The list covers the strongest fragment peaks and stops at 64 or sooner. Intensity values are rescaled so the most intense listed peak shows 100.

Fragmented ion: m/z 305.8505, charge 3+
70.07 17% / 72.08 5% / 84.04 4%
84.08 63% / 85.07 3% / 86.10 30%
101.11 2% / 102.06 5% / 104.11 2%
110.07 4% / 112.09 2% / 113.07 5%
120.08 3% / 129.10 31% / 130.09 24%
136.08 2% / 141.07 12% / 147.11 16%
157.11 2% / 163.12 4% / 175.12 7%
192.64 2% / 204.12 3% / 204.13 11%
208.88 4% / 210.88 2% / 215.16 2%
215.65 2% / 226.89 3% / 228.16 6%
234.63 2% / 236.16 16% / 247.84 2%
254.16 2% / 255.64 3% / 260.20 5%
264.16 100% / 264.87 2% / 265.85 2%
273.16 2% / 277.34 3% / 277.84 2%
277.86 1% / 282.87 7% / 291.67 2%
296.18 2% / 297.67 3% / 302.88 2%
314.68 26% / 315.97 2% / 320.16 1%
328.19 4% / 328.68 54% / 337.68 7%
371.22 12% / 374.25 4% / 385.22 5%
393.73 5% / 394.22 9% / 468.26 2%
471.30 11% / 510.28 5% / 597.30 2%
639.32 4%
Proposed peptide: RRVDQ[+0.9840]LK (probable, 95%)
PTMs: deamidation on Q5
Formula: C38H70N14O12
Precursor error: -0.1 ppm
Intensity explained: 60%
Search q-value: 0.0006
Source protein: Keratin, type II cytoskeletal 1 (KRT1, P04264)
Protein positions: 240-246
Protein's organism: Homo sapiens
Measured neutral mass: 914.530 Da
Residues whose order the peaks leave open: V3-D4
Fragment assignments:
mz,ion
72.08,immonium V
84.08,immonium K-NH3
86.10,immonium L/I
101.11,immonium K
112.09,immonium R-NH3
129.10,y1-H2O
130.09,y1-NH3
147.11,y1
157.11,b2^2
255.64,b4-NH3^2
260.20,y2
264.16,b4^2
296.18,b2-NH3
320.16,b5-NH3^2
328.68,b5^2
385.22,b6^2
510.28,b4-NH3
639.32,b5-NH3

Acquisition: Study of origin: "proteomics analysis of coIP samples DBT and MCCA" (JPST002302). Species: Mus musculus. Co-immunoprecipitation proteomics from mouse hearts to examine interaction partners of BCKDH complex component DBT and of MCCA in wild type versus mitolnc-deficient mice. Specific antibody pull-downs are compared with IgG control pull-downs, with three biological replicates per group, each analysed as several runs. Experimental condition: treatment: IgG control pull-down. The proteins were cleaved with trypsin. The measurements used Q Exactive as the mass spectrometer and HCD for fragmentation.